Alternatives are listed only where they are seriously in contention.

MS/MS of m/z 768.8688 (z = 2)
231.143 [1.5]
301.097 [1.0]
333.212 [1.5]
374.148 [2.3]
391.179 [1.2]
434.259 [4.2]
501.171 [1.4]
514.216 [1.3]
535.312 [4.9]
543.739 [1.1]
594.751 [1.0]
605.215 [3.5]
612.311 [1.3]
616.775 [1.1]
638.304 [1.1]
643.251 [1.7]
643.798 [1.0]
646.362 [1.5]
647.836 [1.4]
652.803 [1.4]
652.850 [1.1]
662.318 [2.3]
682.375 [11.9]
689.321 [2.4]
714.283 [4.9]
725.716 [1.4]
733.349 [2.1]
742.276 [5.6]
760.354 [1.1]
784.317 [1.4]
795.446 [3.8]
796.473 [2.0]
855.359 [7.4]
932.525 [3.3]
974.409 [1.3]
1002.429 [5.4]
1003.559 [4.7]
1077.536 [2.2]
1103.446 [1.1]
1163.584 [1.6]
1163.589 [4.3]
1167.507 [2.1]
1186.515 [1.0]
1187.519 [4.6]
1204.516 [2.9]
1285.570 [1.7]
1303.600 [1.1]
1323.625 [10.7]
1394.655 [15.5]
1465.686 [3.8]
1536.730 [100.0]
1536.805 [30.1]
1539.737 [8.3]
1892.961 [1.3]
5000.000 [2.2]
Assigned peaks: y3 +VSK (333.212) | y4 +T (434.259) | y5 +T (535.312) | y6 +F (682.375) | y13 (1465.686) | y13 2+ (733.349) | b8 (855.359) | b9 +F (1002.429) | b11 +TT (1204.516) | b12 +V (1303.600) | b11-H2O (1186.515) | b12-H2O (1285.570) | prec-NH3 2+ (760.354) | prec (1536.730)
Suggested sequence: AGAWC(+57.02)AHTFTTVSK [0.90]
Modifications: carbamidomethylation on C5
Elemental formula: C68H101N19O20S
Calculated monoisotopic mass: 1535.7191 Da
Mass error: +2.6 ppm
Residues the ladder does not order: G2-T8, S13-K14

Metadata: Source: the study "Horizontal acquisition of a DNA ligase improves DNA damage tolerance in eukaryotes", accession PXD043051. Biological source: Adineta vaga. Recorded for this sample: material: whole animal soluble protein extract. Protease used: trypsin. Data were collected on timsTOF Pro.